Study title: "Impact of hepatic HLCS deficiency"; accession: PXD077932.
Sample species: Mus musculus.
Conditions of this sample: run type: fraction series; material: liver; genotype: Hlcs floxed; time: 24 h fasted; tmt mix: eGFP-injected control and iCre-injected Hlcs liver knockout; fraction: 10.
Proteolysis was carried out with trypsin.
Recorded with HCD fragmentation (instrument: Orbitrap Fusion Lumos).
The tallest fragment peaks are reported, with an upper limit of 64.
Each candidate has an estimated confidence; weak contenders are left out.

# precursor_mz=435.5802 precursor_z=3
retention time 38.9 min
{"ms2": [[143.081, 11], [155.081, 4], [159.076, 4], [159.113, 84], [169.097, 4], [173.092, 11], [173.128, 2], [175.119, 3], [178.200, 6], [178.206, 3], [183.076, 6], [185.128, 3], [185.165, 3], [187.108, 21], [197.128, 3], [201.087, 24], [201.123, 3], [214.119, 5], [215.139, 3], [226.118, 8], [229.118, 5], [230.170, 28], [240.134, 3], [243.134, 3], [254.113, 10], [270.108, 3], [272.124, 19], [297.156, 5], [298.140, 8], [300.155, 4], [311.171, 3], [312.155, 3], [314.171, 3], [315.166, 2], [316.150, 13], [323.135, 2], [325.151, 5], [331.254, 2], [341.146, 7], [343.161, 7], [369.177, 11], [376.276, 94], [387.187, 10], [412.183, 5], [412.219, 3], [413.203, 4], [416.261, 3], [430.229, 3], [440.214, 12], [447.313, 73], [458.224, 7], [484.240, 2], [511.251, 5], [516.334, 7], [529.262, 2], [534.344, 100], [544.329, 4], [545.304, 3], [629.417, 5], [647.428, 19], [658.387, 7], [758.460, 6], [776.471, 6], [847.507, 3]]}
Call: SVEAAAELSAK[TMT6plex]
Probability correct: 99%
Competing matches: none
Molecular formula: C53[13C]4H98N13[15N]O20
Cleavages seen: 9 of 10
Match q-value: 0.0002
Protein match: Parathymosin (Ptms, Q9D0J8)
Neutral mass: 1303.719 Da
Annotation: 143.081 int(AA) | 159.076 int(SA) | 159.113 a_2 | 169.097 b_2-H2O | 173.092 int(EA-CO) | 173.128 int(LS-CO) | 183.076 int(EA-H2O) | 187.108 b_2 | 201.087 int(EA) | 201.123 int(LS) | 214.119 int(AAA) | 215.139 int(EL-CO) | 229.118 int(VE) | 230.170 tag ion | 243.134 int(EL) | 254.113 int(EAA-H2O) | 272.124 int(EAA) | 298.140 b_3-H2O | 300.155 int(VEA) | 314.171 int(AEL) | 316.150 b_3 | 343.161 int(EAAA) | 369.177 b_4-H2O | 376.276 y_1 | 387.187 b_4 | 430.229 a_5 | 440.214 b_5-H2O | 447.313 y_2 | 458.224 b_5 | 511.251 b_6-H2O | 516.334 y_3-H2O | 529.262 b_6 | 534.344 y_3 | 629.417 y_4-H2O | 647.428 y_4 | 758.460 y_5-H2O | 776.471 y_5 | 847.507 y_6